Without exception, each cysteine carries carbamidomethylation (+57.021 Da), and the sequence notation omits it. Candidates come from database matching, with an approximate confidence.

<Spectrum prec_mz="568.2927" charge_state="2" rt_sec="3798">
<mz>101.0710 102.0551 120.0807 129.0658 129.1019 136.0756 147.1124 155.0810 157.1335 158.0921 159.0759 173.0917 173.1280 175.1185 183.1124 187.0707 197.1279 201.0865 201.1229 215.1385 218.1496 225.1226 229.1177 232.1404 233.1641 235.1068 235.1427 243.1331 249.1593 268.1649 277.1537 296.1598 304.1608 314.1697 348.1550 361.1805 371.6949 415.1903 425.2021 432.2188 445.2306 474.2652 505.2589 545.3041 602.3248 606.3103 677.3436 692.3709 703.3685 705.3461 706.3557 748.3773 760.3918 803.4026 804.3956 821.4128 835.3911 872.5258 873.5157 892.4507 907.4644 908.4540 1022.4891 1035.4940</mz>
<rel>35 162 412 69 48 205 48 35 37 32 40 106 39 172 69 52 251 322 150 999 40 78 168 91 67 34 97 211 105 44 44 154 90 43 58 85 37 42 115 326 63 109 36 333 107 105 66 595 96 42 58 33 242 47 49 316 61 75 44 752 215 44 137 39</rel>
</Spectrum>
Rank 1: LDFGTQIEGR [high]
Calculated mass: 1134.5669 Da
Share of listed intensity explained: 26%
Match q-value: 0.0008
Protein match: Methionine aminopeptidase 2 (AXG93_412s1330, A0A176VMW3)
Location: 230-239
Taxon: Marchantia polymorpha
Interpreted peaks: y1 175.1185, y2 232.1404, y3 361.1805, y4 474.2652, y5 602.3248, y6 703.3685, y7 760.3918, y8 907.4644, y9 1022.4891, b2 229.1177, y1-NH3 158.0921, y7-H2O(2+) 371.6949, y8-H2O(2+) 445.2306, a2 201.1229, immonium Q 101.0710, immonium E 102.0551, immonium F 120.0807
Probably co-isolated: EIAEFIQER/2 at m/z 567.79, with b2 243.1331, y2 304.1608, b3 314.1697, y3 432.2188, y4 545.3041, y5 692.3709, y6 821.4128, y7 892.4507

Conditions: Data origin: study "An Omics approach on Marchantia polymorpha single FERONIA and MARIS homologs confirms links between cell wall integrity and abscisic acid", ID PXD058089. The origin of the sample is Marchantia polymorpha. Sample conditions: run type: fraction series; material: thallus with rhizoids; pooled conditions: Tak-1, Tak-2, Mpfer-1, Mpmri-1; extract: strong cation exchange fractionation; fraction: SCX fraction 5. Cleavage enzyme: trypsin. The fragmentation method was HCD, and the measurements were made on Q Exactive Plus.